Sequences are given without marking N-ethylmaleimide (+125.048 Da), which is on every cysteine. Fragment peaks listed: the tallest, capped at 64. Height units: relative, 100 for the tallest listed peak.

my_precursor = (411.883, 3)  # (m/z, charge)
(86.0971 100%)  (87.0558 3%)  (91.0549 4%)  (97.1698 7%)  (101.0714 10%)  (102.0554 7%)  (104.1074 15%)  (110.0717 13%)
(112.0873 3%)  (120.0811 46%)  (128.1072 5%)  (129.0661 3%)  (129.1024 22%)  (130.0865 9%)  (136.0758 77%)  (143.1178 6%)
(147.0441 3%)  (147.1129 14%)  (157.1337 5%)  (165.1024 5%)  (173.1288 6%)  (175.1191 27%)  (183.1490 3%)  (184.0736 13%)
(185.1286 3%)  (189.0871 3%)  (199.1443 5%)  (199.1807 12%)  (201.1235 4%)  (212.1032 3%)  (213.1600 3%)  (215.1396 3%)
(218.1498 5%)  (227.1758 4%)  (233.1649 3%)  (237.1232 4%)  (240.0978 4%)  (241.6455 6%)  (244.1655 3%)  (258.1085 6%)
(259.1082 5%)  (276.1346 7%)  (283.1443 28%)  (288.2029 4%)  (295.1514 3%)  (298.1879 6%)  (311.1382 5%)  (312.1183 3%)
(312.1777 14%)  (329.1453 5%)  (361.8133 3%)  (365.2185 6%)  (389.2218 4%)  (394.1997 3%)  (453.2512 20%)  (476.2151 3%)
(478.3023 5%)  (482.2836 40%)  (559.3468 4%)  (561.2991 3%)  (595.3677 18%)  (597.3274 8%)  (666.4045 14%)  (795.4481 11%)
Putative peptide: YFQEAIAVHR, probability 0.99
Elemental formula: C57H84N16O15 | Explained intensity: 70% | Bonds covered: 7 of 9 | Protein's organism: Drosophila melanogaster
Matched peaks: 86.0971 = imm L/I; 101.0714 = imm Q; 102.0554 = imm E; 110.0717 = imm H; 112.0873 = imm R-NH3; 120.0811 = imm F; 136.0758 = imm Y; 157.1337 = internal AI-CO; 175.1191 = y1; 185.1286 = internal AI; 240.0978 = internal QE-H2O; 241.6455 = y4++; 258.1085 = internal QE; 276.1346 = internal FQ; 283.1443 = a2; 295.1514 = y2-NH3; 298.1879 = y5++; 311.1382 = b2; 312.1777 = y2; 329.1453 = internal QEA; 389.2218 = y7-H2O++; 453.2512 = y8-H2O++; 476.2151 = internal FQEA; 482.2836 = y4; 595.3677 = y5; 666.4045 = y6; 795.4481 = y7

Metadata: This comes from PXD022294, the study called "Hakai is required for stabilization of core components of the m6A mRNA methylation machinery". In terms of species, the sample is from Drosophila melanogaster. Experimental condition: strain: S2R+; material: cells; genotype: control knockdown (lacZ dsRNA). Digested with trypsin. Fragment spectra were generated by HCD and measured on Q Exactive Plus.